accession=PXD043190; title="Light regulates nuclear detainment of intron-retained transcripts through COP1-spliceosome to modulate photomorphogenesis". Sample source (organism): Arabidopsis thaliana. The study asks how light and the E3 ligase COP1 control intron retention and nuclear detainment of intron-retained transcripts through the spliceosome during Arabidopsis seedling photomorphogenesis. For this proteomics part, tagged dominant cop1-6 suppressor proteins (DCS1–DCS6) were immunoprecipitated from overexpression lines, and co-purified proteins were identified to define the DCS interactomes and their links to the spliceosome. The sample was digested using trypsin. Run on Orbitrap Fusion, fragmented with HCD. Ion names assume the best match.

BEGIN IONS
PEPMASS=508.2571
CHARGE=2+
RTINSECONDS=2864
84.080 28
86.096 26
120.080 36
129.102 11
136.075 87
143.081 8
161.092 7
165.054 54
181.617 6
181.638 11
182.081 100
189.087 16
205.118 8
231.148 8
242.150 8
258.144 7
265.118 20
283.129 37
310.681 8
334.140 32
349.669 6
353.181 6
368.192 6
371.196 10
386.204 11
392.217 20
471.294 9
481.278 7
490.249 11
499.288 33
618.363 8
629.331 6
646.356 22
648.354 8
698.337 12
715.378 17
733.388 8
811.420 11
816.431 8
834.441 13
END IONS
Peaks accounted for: 84.080 (K-NH3 immonium), 86.096 (L/I immonium), 120.080 (F immonium), 136.075 (Y immonium), 161.092 (int ST-CO), 182.081 (y1), 189.087 (int ST), 242.150 (int QI), 258.144 (b2), 265.118 (y2-H2O), 283.129 (y2), 368.192 (b3-H2O), 386.204 (b3), 471.294 (a4), 481.278 (b4-H2O), 499.288 (b4), 618.363 (a5), 629.331 (b5-NH3), 646.356 (b5), 715.378 (b6-H2O), 733.388 (b6), 816.431 (b7-H2O), 834.441 (b7)
Ranked matches: {"KEQIFSTY": 0.99}
PTMs: none
Explained intensity: 69%
Bond coverage: 6 of 7
Observed mass: 1014.500 Da